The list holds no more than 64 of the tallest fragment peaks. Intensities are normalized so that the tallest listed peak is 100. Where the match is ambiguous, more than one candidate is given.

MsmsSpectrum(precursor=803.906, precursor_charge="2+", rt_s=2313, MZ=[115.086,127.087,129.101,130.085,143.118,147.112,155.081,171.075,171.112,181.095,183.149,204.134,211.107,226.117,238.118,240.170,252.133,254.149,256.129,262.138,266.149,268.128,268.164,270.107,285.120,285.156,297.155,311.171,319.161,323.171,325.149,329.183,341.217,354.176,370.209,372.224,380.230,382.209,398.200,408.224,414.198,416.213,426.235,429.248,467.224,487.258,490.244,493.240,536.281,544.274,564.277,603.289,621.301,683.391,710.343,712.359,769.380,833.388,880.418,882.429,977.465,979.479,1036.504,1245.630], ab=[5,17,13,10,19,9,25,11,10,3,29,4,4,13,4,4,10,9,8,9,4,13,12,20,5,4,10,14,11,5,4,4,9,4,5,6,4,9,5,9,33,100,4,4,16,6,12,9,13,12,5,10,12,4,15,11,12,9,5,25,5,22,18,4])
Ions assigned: none
Sequence: unknown
Precursor neutral mass: 1605.797 Da

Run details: The sample material stems from Homo sapiens. Cryo-milled skin was extracted step-wise into a cellular fraction (NaCl/CHAPS), a soluble ECM fraction (chaotrope) and an insoluble ECM fraction (CNBr digest). Each fraction was digested by FASP with trypsin and analysed by nanoLC C18 120-min gradient on an LTQ Orbitrap Velos with top-20 CID. Digestion protease: trypsin. Instrument for these spectra: LTQ Orbitrap Velos.